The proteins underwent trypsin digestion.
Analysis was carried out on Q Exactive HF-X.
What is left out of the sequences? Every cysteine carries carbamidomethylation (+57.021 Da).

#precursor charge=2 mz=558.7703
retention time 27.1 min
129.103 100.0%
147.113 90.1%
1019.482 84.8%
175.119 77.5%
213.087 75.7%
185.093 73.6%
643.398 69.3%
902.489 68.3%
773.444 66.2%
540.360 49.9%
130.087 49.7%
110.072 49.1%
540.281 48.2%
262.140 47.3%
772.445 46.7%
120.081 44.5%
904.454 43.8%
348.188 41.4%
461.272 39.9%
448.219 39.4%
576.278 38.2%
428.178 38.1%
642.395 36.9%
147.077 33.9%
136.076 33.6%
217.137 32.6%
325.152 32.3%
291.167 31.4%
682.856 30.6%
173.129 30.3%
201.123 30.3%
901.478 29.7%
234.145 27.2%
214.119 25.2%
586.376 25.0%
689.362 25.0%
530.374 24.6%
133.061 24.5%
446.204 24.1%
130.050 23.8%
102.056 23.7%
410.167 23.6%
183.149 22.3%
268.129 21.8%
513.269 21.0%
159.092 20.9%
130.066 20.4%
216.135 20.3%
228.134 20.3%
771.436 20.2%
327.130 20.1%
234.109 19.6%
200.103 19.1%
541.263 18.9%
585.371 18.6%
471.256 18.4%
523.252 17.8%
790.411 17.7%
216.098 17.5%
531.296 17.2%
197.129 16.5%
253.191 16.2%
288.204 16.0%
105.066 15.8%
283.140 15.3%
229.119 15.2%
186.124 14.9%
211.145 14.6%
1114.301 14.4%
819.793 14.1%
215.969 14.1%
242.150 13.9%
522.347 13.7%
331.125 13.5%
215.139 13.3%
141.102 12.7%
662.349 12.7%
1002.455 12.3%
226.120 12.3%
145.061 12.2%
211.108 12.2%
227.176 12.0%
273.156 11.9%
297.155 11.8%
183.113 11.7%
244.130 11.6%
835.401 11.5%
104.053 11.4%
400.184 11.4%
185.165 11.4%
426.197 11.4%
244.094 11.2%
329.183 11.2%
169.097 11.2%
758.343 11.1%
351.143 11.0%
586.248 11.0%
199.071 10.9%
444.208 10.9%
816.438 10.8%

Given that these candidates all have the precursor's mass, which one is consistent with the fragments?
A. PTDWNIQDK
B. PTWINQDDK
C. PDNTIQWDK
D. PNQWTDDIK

C, peptide PDNTIQWDK.

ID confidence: 99%
Ions assigned: y1 147.113, y2 262.140, y3 448.219, y4 576.278, y5 689.362, y6 790.411, y7 904.454, y8 1019.482, b2 213.087, b3 327.130, b4 428.178, b5 541.263, y1-18 129.103, y1-17 130.087, y2-18 244.130, y8-17 1002.455, b4-18 410.167, b5-18 523.252, a2 185.093, a4 400.184, a5 513.269, int(NTI) 329.183, int(DNT) 331.125, int(DNTI) 444.208, imm. W 159.092